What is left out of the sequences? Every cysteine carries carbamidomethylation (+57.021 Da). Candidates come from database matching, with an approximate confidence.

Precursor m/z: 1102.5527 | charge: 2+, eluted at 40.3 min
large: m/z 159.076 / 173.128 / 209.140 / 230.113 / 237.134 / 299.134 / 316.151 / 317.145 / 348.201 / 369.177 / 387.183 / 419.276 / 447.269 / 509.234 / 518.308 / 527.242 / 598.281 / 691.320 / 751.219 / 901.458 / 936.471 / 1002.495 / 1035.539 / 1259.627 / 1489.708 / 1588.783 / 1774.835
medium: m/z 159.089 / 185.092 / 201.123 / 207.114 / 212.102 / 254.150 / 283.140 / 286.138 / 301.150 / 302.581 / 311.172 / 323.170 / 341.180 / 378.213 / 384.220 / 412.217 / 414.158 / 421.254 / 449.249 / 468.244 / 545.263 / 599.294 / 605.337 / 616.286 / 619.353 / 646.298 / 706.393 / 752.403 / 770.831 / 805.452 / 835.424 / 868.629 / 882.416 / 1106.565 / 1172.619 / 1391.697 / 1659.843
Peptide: TGASIDAVTESGLTPLHVASFM (99%)
Molecular formula: C96H154N24O33S
Monoisotopic mass: 2203.0831 Da
Precursor mass error: +3.5 ppm
Matched intensity: 55%
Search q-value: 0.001
Order not fixed by the main ion series: T1-G2, T9-E10, G12-L13, P15-L16, H17-M22
Annotated peaks:
* 691.320 = y6
* 901.458 = y8
* 1002.495 = y9
* 1172.619 = y11
* 1259.627 = y12
* 1489.708 = y14
* 1588.783 = y15
* 1659.843 = y16
* 1774.835 = y17
* 159.076 = b2
* 230.113 = b3
* 317.145 = b4
* 545.263 = b6
* 616.286 = b7
* 212.102 = b3-H2O
* 299.134 = b4-H2O
* 412.217 = b5-H2O
* 527.242 = b6-H2O
* 598.281 = b7-H2O
* 286.138 = internal DAV
* 316.151 = internal SID
* 348.201 = internal PLH
* 387.183 = internal ASID
* 421.254 = internal LHVA
* 447.269 = internal PLHV
* 449.249 = internal TPLH
* 518.308 = internal PLHVA
* 605.337 = internal PLHVAS

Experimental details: The digestion used trypsin. MS/MS on Q Exactive HF, fragmentation by HCD.